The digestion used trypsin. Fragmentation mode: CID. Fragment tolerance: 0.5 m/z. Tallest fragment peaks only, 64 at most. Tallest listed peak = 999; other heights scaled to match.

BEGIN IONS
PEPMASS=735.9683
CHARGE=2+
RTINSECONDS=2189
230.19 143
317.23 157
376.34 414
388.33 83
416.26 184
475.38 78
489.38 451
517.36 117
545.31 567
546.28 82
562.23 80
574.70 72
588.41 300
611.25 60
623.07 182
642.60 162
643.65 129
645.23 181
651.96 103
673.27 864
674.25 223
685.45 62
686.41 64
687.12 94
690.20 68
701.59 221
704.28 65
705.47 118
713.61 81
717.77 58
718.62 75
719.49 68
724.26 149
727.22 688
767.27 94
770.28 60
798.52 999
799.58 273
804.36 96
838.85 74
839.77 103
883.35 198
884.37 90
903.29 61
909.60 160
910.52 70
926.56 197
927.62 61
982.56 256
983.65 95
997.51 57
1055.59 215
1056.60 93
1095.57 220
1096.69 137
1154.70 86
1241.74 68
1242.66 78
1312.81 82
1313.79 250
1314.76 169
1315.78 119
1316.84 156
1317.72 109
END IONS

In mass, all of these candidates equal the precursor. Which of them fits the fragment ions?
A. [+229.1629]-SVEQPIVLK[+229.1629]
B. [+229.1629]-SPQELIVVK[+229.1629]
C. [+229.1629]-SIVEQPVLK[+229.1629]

Best fit: A
Matched b and y ions by option: 16 for A, 7 for B and 9 for C.

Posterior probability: 99%
Identified fragments: 376.34 is y1 +K[+229.1629], 489.38 is y2 +L, 588.41 is y3 +V, 701.59 is y4 +I, 798.52 is y5 +P, 926.56 is y6 +Q, 1055.59 is y7 +E, 1154.70 is y8 +V, 317.23 is b1 +[+229.1629]-S, 416.26 is b2 +V, 545.31 is b3 +E, 673.27 is b4 +Q, 770.28 is b5 +P, 883.35 is b6 +I, 982.56 is b7 +V, 1095.57 is b8 +L, 909.60 is y6-17, 388.33 is a2, 517.36 is a3, 727.22 is prec-18^2, 546.28 is b3 isotope, 674.25 is b4 isotope, 799.58 is y5 isotope, 884.37 is b6 isotope, 910.52 is y6-17 isotope, 927.62 is y6 isotope, 983.65 is b7 isotope, 1056.60 is y7 isotope, 1096.69 is b8 isotope